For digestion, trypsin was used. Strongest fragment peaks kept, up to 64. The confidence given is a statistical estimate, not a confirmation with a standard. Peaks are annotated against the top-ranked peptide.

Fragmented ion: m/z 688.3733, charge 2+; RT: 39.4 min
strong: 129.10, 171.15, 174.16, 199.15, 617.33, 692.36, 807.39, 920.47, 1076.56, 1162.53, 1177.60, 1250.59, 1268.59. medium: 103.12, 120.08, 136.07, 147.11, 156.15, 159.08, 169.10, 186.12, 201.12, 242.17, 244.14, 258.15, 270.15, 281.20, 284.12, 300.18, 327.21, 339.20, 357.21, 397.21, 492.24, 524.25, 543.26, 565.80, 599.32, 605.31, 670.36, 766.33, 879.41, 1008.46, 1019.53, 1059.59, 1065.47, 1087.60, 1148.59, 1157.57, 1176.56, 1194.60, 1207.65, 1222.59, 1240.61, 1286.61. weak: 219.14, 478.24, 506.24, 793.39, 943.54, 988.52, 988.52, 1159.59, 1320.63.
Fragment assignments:
492.24 → y4
692.36 → y6 +SL
807.39 → y7 +D
920.47 → y8 +L
1019.53 → y9 +V
1076.56 → y10 +G
1177.60 → y11 +T
199.15 → b2 +VV
357.21 → b4 +TG
1159.59 → y11-18
339.20 → b4-18
171.15 → a2
258.15 → internal VTG
Top hit: VVTGVLDSLETSR (0.99)
Molecular formula: C58H102N16O22; Calculated mass: 1374.7355 Da; Precursor mass error: -2.5 ppm; Share of listed intensity explained: 32%; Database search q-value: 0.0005; Observed mass: 1374.732 Da; Stretches of unproven order: S8-L9, E10-R13